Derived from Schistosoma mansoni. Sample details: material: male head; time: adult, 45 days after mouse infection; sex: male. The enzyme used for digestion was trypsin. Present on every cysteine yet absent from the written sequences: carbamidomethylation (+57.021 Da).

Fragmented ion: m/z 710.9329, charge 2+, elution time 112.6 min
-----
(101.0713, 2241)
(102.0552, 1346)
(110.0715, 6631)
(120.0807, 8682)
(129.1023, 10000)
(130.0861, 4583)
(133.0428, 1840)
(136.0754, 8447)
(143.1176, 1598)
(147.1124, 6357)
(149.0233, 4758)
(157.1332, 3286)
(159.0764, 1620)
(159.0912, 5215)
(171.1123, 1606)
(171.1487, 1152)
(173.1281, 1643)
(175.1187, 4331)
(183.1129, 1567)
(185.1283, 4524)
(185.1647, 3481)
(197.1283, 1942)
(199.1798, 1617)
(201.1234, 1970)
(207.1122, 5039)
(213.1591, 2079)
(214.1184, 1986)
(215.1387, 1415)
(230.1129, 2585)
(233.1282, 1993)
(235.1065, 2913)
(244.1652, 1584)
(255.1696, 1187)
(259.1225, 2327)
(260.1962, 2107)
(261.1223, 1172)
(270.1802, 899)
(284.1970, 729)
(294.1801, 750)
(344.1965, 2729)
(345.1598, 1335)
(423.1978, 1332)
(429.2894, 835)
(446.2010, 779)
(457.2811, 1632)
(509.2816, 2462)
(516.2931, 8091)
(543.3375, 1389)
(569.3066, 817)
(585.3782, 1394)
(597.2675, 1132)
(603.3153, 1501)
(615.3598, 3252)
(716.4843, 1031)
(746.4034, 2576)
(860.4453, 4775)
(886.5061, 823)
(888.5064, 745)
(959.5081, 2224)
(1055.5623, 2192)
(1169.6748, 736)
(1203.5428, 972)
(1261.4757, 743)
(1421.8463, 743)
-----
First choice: SFTQLKPVFIIK
Certainty: strong, 90%
Mods: none
Calculated monoisotopic mass: 1419.8490 Da
Intensity explained: 30%
Bonds covered: 4 of 11
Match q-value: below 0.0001
Protein: PBPe domain-containing protein (A0A3Q0KG89)
Protein's organism: Schistosoma mansoni
Precursor neutral mass: 1419.851 Da
Assigned peaks:
-----
(101.0713, 2241) <Imm-Q>
(102.0552, 1346) <?>
(110.0715, 6631) <?>
(120.0807, 8682) <Imm-F>
(129.1023, 10000) <y1-H2O>
(130.0861, 4583) <y1-NH3>
(133.0428, 1840) <?>
(136.0754, 8447) <?>
(143.1176, 1598) <?>
(147.1124, 6357) <y1>
(149.0233, 4758) <?>
(157.1332, 3286) <?>
(159.0764, 1620) <?>
(159.0912, 5215) <?>
(171.1123, 1606) <?>
(171.1487, 1152) <?>
(173.1281, 1643) <?>
(175.1187, 4331) <?>
(183.1129, 1567) <?>
(185.1283, 4524) <?>
(185.1647, 3481) <?>
(197.1283, 1942) <?>
(199.1798, 1617) <?>
(201.1234, 1970) <?>
(207.1122, 5039) <a2>
(213.1591, 2079) <?>
(214.1184, 1986) <?>
(215.1387, 1415) <?>
(230.1129, 2585) <?>
(233.1282, 1993) <?>
(235.1065, 2913) <b2>
(244.1652, 1584) <?>
(255.1696, 1187) <?>
(259.1225, 2327) <?>
(260.1962, 2107) <y2>
(261.1223, 1172) <?>
(270.1802, 899) <?>
(284.1970, 729) <?>
(294.1801, 750) <?>
(344.1965, 2729) <b6-H2O(2+)>
(345.1598, 1335) <?>
(423.1978, 1332) <?>
(429.2894, 835) <?>
(446.2010, 779) <b4-H2O>
(457.2811, 1632) <PVFI internal>
(509.2816, 2462) <?>
(516.2931, 8091) <?>
(543.3375, 1389) <?>
(569.3066, 817) <?>
(585.3782, 1394) <y10-NH3(2+)>
(597.2675, 1132) <?>
(603.3153, 1501) <?>
(615.3598, 3252) <?>
(716.4843, 1031) <y6>
(746.4034, 2576) <?>
(860.4453, 4775) <?>
(886.5061, 823) <?>
(888.5064, 745) <?>
(959.5081, 2224) <?>
(1055.5623, 2192) <?>
(1169.6748, 736) <?>
(1203.5428, 972) <?>
(1261.4757, 743) <?>
(1421.8463, 743) <?>
-----